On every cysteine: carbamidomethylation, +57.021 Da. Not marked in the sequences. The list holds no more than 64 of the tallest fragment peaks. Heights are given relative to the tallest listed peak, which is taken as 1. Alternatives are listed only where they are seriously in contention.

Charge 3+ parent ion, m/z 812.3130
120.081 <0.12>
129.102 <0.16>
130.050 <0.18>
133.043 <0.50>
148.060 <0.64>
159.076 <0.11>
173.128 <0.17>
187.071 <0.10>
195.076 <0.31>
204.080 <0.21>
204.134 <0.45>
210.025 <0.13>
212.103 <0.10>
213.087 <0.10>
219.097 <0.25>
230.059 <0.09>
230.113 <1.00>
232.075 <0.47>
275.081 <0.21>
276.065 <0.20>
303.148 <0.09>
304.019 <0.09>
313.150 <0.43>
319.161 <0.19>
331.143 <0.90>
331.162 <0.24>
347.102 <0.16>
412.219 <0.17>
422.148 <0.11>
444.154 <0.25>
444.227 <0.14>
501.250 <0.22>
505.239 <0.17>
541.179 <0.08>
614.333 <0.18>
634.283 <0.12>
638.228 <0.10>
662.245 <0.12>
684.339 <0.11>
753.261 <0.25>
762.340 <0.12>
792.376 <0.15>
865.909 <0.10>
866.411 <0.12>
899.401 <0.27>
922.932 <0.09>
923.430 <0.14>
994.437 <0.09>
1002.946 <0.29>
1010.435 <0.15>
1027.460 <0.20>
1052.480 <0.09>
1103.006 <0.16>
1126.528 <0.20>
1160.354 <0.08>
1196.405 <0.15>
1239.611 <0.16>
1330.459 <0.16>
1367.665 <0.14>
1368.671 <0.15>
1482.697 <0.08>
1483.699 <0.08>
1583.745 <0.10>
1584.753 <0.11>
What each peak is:
y1 148.060
y2 219.097
y6 662.245
b2 232.075
b3 331.143
b4 444.227
b5 501.250
b6 614.333
y1-H2O 130.050
a1 133.043
a2 204.080
a3 303.148
int. ACD 347.102
int. DPAC 444.154
Call: CAVLGLCCSPDGCHADPACDAE (high, 90%)
Modified residues: only the fixed ones | Bond coverage: 8 of 21 | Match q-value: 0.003 | Organism: Homo sapiens | Precursor neutral mass: 2433.917 Da

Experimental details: Sample: Homo sapiens. The sample: material: oocyte (single cell); time: metaphase II; treatment: in vitro maturation. Digested with trypsin. Fragmentation was carried out by HCD, with Q Exactive HF as the instrument.